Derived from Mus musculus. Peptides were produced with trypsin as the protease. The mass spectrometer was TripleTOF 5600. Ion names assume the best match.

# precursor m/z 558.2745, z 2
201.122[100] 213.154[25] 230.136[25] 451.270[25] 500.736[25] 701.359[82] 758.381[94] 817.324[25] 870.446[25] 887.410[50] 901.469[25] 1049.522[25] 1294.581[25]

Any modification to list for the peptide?
Modifications to report: none.

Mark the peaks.
m/z 451.270: y3
m/z 701.359: y5
m/z 758.381: y6
m/z 887.410: y7
m/z 201.122: a2

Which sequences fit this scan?
DLEGSYYLR, almost certain, 99%

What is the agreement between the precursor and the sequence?
From the calculated m/z, 558.2720, an error of +4.4 ppm follows.